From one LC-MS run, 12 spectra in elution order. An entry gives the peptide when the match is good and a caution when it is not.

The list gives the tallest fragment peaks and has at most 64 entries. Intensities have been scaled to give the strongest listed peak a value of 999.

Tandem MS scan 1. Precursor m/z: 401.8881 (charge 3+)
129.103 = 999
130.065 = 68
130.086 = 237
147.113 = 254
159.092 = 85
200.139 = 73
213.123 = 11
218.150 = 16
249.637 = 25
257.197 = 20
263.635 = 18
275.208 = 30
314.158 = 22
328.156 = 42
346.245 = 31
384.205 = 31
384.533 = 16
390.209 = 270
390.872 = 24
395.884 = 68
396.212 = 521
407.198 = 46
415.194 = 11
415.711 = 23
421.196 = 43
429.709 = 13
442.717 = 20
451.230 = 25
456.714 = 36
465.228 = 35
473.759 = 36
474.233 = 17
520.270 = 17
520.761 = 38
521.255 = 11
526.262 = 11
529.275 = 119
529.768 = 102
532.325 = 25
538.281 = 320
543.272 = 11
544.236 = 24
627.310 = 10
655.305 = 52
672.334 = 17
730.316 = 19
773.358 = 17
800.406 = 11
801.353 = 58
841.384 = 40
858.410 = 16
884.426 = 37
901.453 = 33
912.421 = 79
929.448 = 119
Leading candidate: KEREEWAKK, 0.99
Calculated mass: 1202.6408 Da
Matched intensity: 82%
Source protein: Cytochrome b-c1 complex subunit 7 (Uqcrb, Q9D855)
Identified fragments: 129.103 -> y1-H2O; 130.086 -> y1-NH3; 147.113 -> y1; 159.092 -> immonium W; 200.139 -> int(AK); 257.197 -> y2-H2O; 263.635 -> b4-NH3++; 275.208 -> y2; 328.156 -> b5-NH3++; 346.245 -> y3; 395.884 -> p-H2O+++; 396.212 -> p-NH3+++; 415.194 -> int(ERE); 421.196 -> b6-NH3++; 429.709 -> b6++; 456.714 -> b7-NH3++; 465.228 -> b7++; 473.759 -> y7++; 520.270 -> b8-H2O++; 520.761 -> b8-NH3++; 526.262 -> b4-NH3; 529.275 -> b8++; 529.768 -> y8-NH3++; 532.325 -> y4; 538.281 -> y8++; 544.236 -> int(EREE); 655.305 -> b5-NH3; 672.334 -> b5; 841.384 -> b6-NH3; 858.410 -> b6; 901.453 -> a7; 912.421 -> b7-NH3; 929.448 -> b7

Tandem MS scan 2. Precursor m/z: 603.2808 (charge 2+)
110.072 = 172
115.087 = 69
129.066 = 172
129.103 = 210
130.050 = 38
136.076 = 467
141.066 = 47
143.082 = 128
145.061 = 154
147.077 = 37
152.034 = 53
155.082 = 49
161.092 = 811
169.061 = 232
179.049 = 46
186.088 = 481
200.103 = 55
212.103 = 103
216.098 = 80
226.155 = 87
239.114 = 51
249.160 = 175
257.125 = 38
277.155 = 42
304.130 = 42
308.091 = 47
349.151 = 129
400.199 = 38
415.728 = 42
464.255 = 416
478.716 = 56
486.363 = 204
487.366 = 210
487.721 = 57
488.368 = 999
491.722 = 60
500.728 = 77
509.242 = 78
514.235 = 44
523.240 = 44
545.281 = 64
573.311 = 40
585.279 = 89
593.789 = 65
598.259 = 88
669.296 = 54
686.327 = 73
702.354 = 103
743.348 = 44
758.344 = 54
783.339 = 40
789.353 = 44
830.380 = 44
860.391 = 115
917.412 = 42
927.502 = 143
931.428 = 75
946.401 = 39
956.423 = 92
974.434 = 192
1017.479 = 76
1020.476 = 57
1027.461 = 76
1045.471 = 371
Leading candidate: GQYVHTGSSGAAA, 0.99
Calculated mass: 1204.5473 Da
Matched intensity: 53%
Source protein: Fructose-bisphosphate aldolase B (Aldob, Q91Y97)
Identified fragments: 110.072 -> immonium H; 129.066 -> int(GA); 136.076 -> immonium Y; 143.082 -> y2-H2O; 145.061 -> int(GS); 161.092 -> y2; 169.061 -> b2-NH3; 186.088 -> b2; 200.103 -> int(GAA); 216.098 -> int(SGA); 239.114 -> int(HT); 349.151 -> b3; 400.199 -> int(YVH); 478.716 -> b10-H2O++; 487.721 -> b10++; 514.235 -> b11-H2O++; 523.240 -> b11++; 585.279 -> b5; 669.296 -> b6-NH3; 686.327 -> b6; 743.348 -> b7; 758.344 -> y9; 830.380 -> b8; 917.412 -> b9; 956.423 -> b10-H2O; 974.434 -> b10; 1017.479 -> a11; 1020.476 -> y11; 1027.461 -> b11-H2O; 1045.471 -> b11

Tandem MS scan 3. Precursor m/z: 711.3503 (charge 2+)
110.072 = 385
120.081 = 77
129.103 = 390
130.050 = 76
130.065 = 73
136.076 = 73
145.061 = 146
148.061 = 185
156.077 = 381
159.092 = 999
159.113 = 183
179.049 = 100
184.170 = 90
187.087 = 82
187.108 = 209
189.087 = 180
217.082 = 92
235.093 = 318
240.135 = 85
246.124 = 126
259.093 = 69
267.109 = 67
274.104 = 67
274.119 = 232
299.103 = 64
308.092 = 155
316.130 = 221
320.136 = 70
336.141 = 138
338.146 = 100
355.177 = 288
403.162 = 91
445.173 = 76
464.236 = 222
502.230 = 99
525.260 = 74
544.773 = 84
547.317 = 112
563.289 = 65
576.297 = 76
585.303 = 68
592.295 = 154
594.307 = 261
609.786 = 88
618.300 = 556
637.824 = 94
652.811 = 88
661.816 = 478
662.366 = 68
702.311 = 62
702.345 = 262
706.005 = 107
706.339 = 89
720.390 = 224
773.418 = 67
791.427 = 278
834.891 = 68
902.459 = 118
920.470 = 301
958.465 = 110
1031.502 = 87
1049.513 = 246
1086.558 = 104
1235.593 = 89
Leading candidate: VSWEEAKQKTSE, 0.99
Calculated mass: 1420.6834 Da
Matched intensity: 71%
Identified fragments: 130.050 -> y1-H2O; 148.061 -> y1; 159.092 -> immonium W; 159.113 -> a2; 187.108 -> b2; 189.087 -> int(TS); 217.082 -> y2-H2O; 235.093 -> y2; 246.124 -> int(SW-CO); 259.093 -> int(EE); 274.119 -> int(SW); 316.130 -> int(WE); 336.141 -> y3; 355.177 -> b3-H2O; 403.162 -> int(SWE); 445.173 -> int(WEE); 464.236 -> y4; 502.230 -> b4; 525.260 -> y9++; 585.303 -> b10-H2O++; 592.295 -> y5; 594.307 -> b10++; 609.786 -> y10-NH3++; 618.300 -> y10++; 637.824 -> b11++; 652.811 -> y11-H2O++; 661.816 -> y11++; 702.311 -> b6; 702.345 -> p-H2O++; 720.390 -> y6; 773.418 -> y7-H2O; 791.427 -> y7; 902.459 -> y8-H2O; 920.470 -> y8; 958.465 -> b8; 1031.502 -> y9-H2O; 1049.513 -> y9; 1086.558 -> b9; 1235.593 -> y10

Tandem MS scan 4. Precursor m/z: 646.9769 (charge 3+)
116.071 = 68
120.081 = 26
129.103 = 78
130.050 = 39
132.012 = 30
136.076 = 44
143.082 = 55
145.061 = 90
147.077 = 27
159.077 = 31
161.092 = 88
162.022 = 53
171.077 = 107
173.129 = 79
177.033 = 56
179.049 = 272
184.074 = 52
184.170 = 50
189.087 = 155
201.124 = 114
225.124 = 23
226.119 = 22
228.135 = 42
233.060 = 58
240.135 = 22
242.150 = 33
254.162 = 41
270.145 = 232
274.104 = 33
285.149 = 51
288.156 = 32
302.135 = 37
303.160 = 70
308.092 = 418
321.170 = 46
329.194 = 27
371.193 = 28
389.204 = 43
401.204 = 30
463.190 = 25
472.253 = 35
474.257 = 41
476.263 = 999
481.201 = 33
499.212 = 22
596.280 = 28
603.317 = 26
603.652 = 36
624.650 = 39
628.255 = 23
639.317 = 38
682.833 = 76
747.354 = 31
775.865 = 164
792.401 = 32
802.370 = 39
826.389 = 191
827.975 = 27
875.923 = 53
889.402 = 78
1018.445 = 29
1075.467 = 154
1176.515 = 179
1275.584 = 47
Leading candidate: STVTGESGSADTVRDPRGF, 0.90
Calculated mass: 1937.9079 Da
Matched intensity: 52%
Source protein: Catalase (Cat, P24270)
Identified fragments: 120.081 -> immonium F; 145.061 -> int(SG); 159.077 -> int(TG); 161.092 -> a2; 171.077 -> b2-H2O; 173.129 -> int(TV-CO); 189.087 -> b2; 201.124 -> int(TV); 254.162 -> int(PR); 270.145 -> b3-H2O; 274.104 -> int(GES); 288.156 -> b3; 371.193 -> b4-H2O; 389.204 -> b4; 472.253 -> int(DTVR); 474.257 -> y8++; 476.263 -> y4; 639.317 -> y12++; 682.833 -> y13++; 747.354 -> y14++; 775.865 -> y15++; 826.389 -> y16++; 875.923 -> y17++

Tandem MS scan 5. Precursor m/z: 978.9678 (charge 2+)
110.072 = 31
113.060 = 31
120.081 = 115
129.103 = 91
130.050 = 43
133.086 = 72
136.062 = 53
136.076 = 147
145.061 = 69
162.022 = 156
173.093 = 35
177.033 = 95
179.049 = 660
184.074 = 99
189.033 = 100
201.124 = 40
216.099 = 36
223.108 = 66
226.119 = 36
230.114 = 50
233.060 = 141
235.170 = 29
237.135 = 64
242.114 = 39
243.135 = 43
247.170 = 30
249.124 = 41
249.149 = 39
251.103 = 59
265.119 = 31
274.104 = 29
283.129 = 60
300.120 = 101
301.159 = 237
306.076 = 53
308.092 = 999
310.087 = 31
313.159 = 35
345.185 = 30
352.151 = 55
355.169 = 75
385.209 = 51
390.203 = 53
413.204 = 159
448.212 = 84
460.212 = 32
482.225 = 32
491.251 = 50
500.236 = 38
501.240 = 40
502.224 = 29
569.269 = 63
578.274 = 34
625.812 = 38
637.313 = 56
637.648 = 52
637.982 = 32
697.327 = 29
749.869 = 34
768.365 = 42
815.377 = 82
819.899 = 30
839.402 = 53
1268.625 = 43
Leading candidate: VHTGSSGAAATQSLFTASYT, 0.90
Calculated mass: 1955.9225 Da
Matched intensity: 16%
Source protein: Fructose-bisphosphate aldolase B (Aldob, Q91Y97)
Identified fragments: 110.072 -> immonium H; 120.081 -> immonium F; 136.076 -> immonium Y; 237.135 -> b2; 265.119 -> y2-H2O; 283.129 -> y2; 352.151 -> y3-H2O; 569.269 -> b6; 578.274 -> b13++; 625.812 -> b14-H2O++; 697.327 -> b8; 749.869 -> b16-H2O++; 768.365 -> b9; 839.402 -> b10; 1268.625 -> b14

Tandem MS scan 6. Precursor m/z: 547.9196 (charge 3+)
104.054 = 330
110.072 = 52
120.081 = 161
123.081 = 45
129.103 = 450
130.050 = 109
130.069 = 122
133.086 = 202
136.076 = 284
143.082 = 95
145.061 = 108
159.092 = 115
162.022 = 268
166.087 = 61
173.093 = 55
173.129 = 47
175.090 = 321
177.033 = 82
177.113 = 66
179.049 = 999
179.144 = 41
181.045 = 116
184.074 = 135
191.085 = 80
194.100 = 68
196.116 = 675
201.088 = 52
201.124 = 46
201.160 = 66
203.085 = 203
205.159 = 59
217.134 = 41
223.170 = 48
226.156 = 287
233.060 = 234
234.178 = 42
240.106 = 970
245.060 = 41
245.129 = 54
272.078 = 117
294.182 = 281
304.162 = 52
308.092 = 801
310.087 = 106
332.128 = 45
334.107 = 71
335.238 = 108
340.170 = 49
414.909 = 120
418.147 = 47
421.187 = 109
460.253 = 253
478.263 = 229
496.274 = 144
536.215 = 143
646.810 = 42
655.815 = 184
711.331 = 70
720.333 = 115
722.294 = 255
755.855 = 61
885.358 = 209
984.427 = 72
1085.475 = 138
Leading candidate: MAEPKTVYWDRDM, 0.99
Calculated mass: 1640.7327 Da
Matched intensity: 24%
Source protein: Beta-2-microglobulin (B2m, P01887)
Identified fragments: 104.054 -> immonium M; 136.076 -> immonium Y; 159.092 -> immonium W; 175.090 -> a2; 203.085 -> b2; 332.128 -> b3; 421.187 -> y3; 536.215 -> y4; 646.810 -> y10-H2O++; 655.815 -> y10++; 711.331 -> y11-H2O++; 720.333 -> y11++; 722.294 -> y5; 755.855 -> y12++; 885.358 -> y6; 984.427 -> y7; 1085.475 -> y8

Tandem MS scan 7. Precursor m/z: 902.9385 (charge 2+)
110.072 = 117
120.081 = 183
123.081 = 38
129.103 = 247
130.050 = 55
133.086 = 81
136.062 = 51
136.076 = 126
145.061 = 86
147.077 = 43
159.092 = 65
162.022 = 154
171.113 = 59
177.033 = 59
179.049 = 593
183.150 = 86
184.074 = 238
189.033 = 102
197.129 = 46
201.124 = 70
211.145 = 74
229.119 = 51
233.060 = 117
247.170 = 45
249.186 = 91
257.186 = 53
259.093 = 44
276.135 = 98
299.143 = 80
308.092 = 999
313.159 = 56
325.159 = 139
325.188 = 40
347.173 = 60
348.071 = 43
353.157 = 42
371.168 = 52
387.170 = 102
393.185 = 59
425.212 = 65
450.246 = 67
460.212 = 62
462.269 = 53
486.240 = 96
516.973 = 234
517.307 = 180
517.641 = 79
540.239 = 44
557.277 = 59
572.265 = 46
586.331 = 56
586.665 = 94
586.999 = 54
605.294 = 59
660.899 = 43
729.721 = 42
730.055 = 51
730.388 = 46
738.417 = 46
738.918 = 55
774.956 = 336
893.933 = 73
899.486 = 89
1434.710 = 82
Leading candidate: AFGAVEAISDRTCIHTN, 0.60; none of these, 0.40
Identified fragments: 110.072 -> immonium H; 120.081 -> immonium F; 276.135 -> b3; 347.173 -> b4; 353.157 -> y3-H2O; 371.168 -> y3; 557.277 -> b6-H2O; 893.933 -> p-H2O++; 1434.710 -> b14

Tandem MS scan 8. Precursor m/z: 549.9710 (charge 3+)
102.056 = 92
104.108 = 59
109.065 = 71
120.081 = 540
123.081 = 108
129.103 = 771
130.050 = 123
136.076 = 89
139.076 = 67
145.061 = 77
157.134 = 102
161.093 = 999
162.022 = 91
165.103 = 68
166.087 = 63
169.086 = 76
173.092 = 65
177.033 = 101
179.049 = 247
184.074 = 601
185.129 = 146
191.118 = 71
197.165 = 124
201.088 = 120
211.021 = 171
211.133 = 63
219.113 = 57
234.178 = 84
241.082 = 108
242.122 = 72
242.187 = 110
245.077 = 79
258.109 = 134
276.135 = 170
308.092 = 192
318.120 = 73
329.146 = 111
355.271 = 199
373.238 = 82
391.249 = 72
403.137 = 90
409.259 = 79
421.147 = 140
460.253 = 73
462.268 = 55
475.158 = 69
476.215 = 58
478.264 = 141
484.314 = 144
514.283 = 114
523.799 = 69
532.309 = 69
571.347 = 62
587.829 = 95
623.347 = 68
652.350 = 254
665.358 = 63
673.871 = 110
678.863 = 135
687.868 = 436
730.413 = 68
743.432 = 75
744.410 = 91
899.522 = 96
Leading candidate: KLIESKEAFQEALAA, 0.99
Calculated mass: 1646.8879 Da
Matched intensity: 38%
Source protein: Thioredoxin (Txn, P10639)
Identified fragments: 102.056 -> immonium E; 120.081 -> immonium F; 161.093 -> y2; 242.187 -> b2; 329.146 -> int(QEA); 355.271 -> b3; 476.215 -> int(EAFQ); 484.314 -> b4; 523.799 -> b9++; 571.347 -> b5; 587.829 -> b10++; 652.350 -> b11++; 678.863 -> b12-H2O++; 687.868 -> b12++; 744.410 -> b13++; 899.522 -> b8

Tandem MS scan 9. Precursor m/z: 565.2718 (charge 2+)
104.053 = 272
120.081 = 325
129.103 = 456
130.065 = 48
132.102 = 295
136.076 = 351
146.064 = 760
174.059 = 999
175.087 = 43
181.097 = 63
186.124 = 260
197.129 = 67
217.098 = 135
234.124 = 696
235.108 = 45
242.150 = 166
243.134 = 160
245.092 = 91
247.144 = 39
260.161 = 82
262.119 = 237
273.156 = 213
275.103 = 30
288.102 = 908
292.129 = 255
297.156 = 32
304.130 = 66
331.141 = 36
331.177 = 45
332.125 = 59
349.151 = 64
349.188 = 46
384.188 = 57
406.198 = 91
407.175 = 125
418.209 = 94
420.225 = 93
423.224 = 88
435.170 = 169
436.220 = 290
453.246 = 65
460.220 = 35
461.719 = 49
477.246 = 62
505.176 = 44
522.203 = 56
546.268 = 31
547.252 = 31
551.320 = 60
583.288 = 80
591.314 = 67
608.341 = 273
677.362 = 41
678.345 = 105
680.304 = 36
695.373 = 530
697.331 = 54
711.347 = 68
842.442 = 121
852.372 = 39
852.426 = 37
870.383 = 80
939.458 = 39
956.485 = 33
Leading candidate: [Acetyl]-MNFSGKYQL, 0.99
Calculated mass: 1128.5274 Da
Matched intensity: 84%
Source protein: Fatty acid-binding protein, liver (Fabp1, P12710)
Identified fragments: 104.053 -> immonium M; 120.081 -> immonium F; 132.102 -> y1; 136.076 -> immonium Y; 146.064 -> a1; 174.059 -> b1; 186.124 -> int(GK); 217.098 -> int(FS-H2O); 234.124 -> int(NF-CO); 235.108 -> int(FS); 242.150 -> y2-H2O; 243.134 -> y2-NH3; 260.161 -> y2; 262.119 -> int(NF); 273.156 -> int(SGK); 288.102 -> b2; 292.129 -> int(YQ); 331.141 -> int(NFS-H2O); 349.151 -> int(NFS); 349.188 -> int(GKY); 406.198 -> y3-NH3; 407.175 -> a3; 420.225 -> int(KYQ); 423.224 -> y3; 435.170 -> b3; 436.220 -> int(SGKY); 477.246 -> int(GKYQ); 505.176 -> b4-NH3; 522.203 -> b4; 551.320 -> y4; 591.314 -> y5-NH3; 608.341 -> y5; 677.362 -> y6-H2O; 678.345 -> y6-NH3; 695.373 -> y6; 842.442 -> y7; 852.372 -> b7-H2O; 870.383 -> b7; 939.458 -> y8-NH3; 956.485 -> y8

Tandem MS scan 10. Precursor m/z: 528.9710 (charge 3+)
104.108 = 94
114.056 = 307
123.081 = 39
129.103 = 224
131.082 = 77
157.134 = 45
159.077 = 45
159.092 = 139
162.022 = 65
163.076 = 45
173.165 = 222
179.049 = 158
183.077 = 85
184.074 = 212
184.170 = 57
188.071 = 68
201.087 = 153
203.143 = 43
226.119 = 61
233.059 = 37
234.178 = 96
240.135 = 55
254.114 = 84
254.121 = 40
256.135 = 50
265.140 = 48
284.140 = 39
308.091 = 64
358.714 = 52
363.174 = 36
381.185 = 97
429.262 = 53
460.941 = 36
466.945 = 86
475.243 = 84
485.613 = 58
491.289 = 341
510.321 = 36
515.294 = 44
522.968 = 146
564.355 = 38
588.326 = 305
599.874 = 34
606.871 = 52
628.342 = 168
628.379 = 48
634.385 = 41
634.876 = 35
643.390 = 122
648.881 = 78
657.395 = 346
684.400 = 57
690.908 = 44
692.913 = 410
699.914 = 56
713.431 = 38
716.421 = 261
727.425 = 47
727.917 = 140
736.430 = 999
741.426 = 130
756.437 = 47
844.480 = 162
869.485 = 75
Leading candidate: [Acetyl]-ASATRVIQKLRNW, 0.99
Calculated mass: 1583.8896 Da
Matched intensity: 66%
Source protein: NADH dehydrogenase [ubiquinone] 1 alpha subcomplex subunit 7 (Ndufa7, Q9Z1P6)
Identified fragments: 114.056 -> b1; 131.082 -> int(SA-CO); 159.077 -> int(SA); 159.092 -> immonium W; 183.077 -> b2-H2O; 201.087 -> b2; 254.114 -> b3-H2O; 256.135 -> b5-H2O++; 265.140 -> b5++; 358.714 -> y5++; 475.243 -> y3; 491.289 -> y12+++; 522.968 -> p-H2O+++; 588.326 -> y4; 606.871 -> y9++; 628.342 -> b6; 648.881 -> y10-NH3++; 657.395 -> y10++; 684.400 -> y11-NH3++; 690.908 -> b12++; 692.913 -> y11++; 713.431 -> a7; 716.421 -> y5; 727.425 -> y12-H2O++; 727.917 -> y12-NH3++; 736.430 -> y12++; 741.426 -> b7; 844.480 -> y6; 869.485 -> b8

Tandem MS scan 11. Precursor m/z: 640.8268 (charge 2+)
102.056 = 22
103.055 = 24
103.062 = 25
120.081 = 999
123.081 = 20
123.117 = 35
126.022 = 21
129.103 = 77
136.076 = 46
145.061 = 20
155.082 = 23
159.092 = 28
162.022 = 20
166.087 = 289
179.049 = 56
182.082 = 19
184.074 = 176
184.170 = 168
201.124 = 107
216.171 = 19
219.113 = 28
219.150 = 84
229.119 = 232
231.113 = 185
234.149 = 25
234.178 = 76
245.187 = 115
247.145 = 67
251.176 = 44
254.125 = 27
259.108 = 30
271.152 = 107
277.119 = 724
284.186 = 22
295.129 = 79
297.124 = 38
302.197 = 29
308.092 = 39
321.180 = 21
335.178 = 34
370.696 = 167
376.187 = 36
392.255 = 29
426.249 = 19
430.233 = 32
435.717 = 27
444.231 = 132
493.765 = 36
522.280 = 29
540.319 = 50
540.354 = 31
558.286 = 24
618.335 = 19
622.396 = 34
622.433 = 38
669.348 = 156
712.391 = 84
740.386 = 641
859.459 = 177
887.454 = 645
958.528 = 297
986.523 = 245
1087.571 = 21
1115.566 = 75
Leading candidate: RNPPGFAFVEF, 0.99
Calculated mass: 1279.6350 Da
Matched intensity: 77%
Identified fragments: 102.056 -> immonium E; 120.081 -> immonium F; 155.082 -> int(PG); 166.087 -> y1; 201.124 -> int(VE-CO); 219.113 -> int(FA); 219.150 -> int(FV-CO); 229.119 -> int(VE); 247.145 -> int(FV); 254.125 -> b2-NH3; 271.152 -> b2; 277.119 -> y2-H2O; 295.129 -> y2; 335.178 -> b6++; 370.696 -> b7++; 376.187 -> y3-H2O; 435.717 -> b8-NH3++; 444.231 -> b8++; 493.765 -> b9++; 522.280 -> b5; 558.286 -> b10++; 669.348 -> b6; 712.391 -> a7; 740.386 -> b7; 859.459 -> a8; 887.454 -> b8; 958.528 -> a9; 986.523 -> b9; 1087.571 -> a10; 1115.566 -> b10

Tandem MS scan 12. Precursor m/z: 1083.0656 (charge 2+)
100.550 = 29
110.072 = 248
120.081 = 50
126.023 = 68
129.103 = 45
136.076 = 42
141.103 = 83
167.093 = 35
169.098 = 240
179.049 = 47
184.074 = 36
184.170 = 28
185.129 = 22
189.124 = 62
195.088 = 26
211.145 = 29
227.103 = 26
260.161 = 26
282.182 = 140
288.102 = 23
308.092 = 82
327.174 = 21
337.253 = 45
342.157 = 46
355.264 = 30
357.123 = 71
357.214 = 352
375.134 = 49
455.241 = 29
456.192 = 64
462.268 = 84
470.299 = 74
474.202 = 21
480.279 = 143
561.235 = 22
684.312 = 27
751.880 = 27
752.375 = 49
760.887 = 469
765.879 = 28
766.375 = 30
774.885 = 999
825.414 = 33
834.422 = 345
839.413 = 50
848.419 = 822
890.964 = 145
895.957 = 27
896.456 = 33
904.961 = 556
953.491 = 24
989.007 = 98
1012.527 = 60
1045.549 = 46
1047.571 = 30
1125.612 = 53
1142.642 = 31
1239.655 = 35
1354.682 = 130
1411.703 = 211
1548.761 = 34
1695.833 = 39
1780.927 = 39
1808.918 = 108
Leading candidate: [Acetyl]-MNSVSPRVVLNDGHFIPALG, 0.99
Calculated mass: 2164.1099 Da
Matched intensity: 73%
Source protein: 3-alpha-hydroxysteroid dehydrogenase type 1 (Akr1c14, Q91WT7)
Identified fragments: 110.072 -> immonium H; 120.081 -> immonium F; 141.103 -> int(PA-CO); 167.093 -> int(GH-CO); 169.098 -> int(PA); 185.129 -> int(AL); 189.124 -> y2; 195.088 -> int(GH); 211.145 -> int(IP); 260.161 -> y3; 282.182 -> int(IPA); 288.102 -> b2; 342.157 -> int(GHF); 357.123 -> b3-H2O; 357.214 -> y4; 375.134 -> b3; 455.241 -> int(GHFI); 456.192 -> b4-H2O; 470.299 -> y5; 474.202 -> b4; 561.235 -> b5; 765.879 -> b14-H2O++; 766.375 -> b14-NH3++; 774.885 -> b14++; 839.413 -> b15-H2O++; 848.419 -> b15++; 895.957 -> b16-H2O++; 896.456 -> b16-NH3++; 904.961 -> b16++; 953.491 -> b17++; 989.007 -> b18++; 1012.527 -> b9; 1045.549 -> b19++; 1125.612 -> b10; 1239.655 -> b11; 1354.682 -> b12; 1411.703 -> b13; 1548.761 -> b14; 1695.833 -> b15; 1780.927 -> a16; 1808.918 -> b16

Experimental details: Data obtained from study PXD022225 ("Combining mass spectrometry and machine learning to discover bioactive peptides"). Taxon: Mus musculus. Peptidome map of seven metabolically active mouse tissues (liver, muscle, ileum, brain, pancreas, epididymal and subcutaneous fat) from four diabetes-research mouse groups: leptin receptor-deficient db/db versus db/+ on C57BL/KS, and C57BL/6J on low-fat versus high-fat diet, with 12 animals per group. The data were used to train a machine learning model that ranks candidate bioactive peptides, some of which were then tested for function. Heat-stabilized tissue extracted with 0.5% acetic acid or 6 M urea, 10 kDa MWCO filtration, C8 StageTips, no reduction/alkylation; nano-LC C18 160 min gradient on Q Exactive/QE HF, top6 HCD DDA. Proteolytic digestion was not part of the sample preparation. Fragmentation was done with HCD.